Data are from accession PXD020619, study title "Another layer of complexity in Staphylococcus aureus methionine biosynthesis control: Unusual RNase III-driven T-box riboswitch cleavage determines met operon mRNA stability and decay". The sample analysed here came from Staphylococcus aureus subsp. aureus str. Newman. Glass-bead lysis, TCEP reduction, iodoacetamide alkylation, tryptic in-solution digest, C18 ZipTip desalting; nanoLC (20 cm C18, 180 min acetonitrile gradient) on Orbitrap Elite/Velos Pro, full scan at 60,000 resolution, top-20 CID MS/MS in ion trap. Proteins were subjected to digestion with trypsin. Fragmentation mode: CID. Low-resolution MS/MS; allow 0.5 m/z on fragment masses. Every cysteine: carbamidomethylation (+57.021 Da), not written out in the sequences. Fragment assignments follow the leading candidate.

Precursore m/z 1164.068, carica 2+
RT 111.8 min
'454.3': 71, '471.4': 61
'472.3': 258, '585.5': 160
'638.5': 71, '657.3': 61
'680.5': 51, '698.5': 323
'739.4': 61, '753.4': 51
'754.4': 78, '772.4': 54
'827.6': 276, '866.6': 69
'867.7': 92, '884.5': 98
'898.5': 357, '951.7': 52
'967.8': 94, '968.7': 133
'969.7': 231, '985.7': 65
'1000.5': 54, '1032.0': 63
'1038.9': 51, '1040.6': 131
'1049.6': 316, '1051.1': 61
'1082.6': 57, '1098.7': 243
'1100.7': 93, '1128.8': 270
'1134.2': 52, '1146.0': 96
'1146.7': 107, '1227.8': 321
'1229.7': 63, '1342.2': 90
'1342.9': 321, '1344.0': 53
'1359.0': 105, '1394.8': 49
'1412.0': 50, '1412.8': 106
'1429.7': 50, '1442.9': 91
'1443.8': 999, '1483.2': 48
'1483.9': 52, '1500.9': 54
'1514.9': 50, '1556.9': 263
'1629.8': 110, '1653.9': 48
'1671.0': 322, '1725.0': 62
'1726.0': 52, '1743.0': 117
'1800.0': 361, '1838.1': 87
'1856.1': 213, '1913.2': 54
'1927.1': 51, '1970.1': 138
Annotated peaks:
| m/z | ion |
|---|---|
| 472.3 | y4 |
| 585.5 | y5 |
| 698.5 | y6 |
| 827.6 | y7 |
| 898.5 | y8 |
| 969.7 | y9 |
| 1098.7 | y10 |
| 1227.8 | y11 |
| 1342.9 | y12 |
| 1443.8 | y13 |
| 1556.9 | y14 |
| 1671.0 | y15 |
| 1800.0 | y16 |
| 1913.2 | y17 |
| 1970.1 | y18 |
| 1049.6 | y19++ |
| 657.3 | b6 |
| 884.5 | b8 |
| 1100.7 | b10 |
| 1229.7 | b11 |
| 1429.7 | b13 |
| 1500.9 | b14 |
| 1629.8 | b15 |
| 1743.0 | b16 |
| 1856.1 | b17 |
| 1927.1 | b18 |
| 454.3 | y4-H2O |
| 680.5 | y6-H2O |
| 951.7 | y9-H2O |
| 1653.9 | y15-NH3 |
| 1040.6 | y19-H2O++ |
| 753.4 | b7-H2O |
| 754.4 | b7-NH3 |
| 866.6 | b8-H2O |
| 867.7 | b8-NH3 |
| 968.7 | b9-NH3 |
| 1082.6 | b10-H2O |
| 1412.8 | b13-NH3 |
| 1483.9 | b14-NH3 |
| 1725.0 | b16-H2O |
| 1838.1 | b17-H2O |
| 1344.0 | y12 13C |
Assignment: TQQGIENLTDEEAAEIIATDR[Label:13C(6)15N(4)], secure, 99%
Chemical formula: C89[13C]6H157N23[15N]4O40
Calculated monoisotopic mass: 2326.1164 Da
Share of listed intensity explained: 81%
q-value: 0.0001
Measured neutral mass: 2326.121 Da